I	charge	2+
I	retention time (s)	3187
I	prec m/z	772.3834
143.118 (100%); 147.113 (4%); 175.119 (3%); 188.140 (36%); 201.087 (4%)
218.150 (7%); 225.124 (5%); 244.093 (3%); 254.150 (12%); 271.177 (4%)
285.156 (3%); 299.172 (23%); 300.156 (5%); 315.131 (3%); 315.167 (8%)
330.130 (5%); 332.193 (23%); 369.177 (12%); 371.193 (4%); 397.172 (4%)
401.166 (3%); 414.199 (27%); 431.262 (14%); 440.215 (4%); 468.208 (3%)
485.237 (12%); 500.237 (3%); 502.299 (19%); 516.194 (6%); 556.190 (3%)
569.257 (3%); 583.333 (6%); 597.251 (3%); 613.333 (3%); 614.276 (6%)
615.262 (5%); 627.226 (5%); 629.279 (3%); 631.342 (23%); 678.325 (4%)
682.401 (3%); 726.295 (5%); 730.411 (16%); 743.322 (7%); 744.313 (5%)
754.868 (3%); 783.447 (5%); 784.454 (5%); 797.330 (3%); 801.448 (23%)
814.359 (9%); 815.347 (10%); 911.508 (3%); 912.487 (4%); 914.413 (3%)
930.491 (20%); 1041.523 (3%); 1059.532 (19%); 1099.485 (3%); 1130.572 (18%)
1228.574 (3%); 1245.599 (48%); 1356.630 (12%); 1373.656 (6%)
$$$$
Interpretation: [+57.0215]-LQDAEEAVEAVNAK, toss-up
Precursor neutral mass: 1542.752 Da
What each peak is: a(1) = 143.118; y(1) = 147.113; internal AE = 201.087; y(2) = 218.150; internal QD = 244.093; a(2) = 271.177; internal AVN = 285.156; b(2) = 299.172; internal EAV = 300.156; internal QDA = 315.131; y(3)-17 = 315.167; internal AEE = 330.130; y(3) = 332.193; internal AVEA = 371.193; b(3)-17 = 397.172; internal AEEA = 401.166; b(3) = 414.199; y(4) = 431.262; b(4)-17 = 468.208; b(4) = 485.237; y(5) = 502.299; b(5)-17 = 597.251; y(6)-18 = 613.333; b(5) = 614.276; y(6) = 631.342; y(13)-18(2+) = 678.325; b(6)-17 = 726.295; y(7) = 730.411; b(6) = 743.322; b(7)-17 = 797.330; y(8) = 801.448; b(7) = 814.359; y(9)-18 = 912.487; y(9) = 930.491; y(10)-18 = 1041.523; y(10) = 1059.532; y(11) = 1130.572; y(12)-17 = 1228.574; y(12) = 1245.599; y(13)-17 = 1356.630; y(13) = 1373.656

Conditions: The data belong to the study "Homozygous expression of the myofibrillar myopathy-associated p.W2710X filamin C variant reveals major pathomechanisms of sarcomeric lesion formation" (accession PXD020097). The biological material was derived from Mus musculus. Recorded for this sample: material: soleus muscle fiber sarcoplasm, laser-microdissected; extract: tryptic digest. The protease used was trypsin. Instrument | Q Exactive.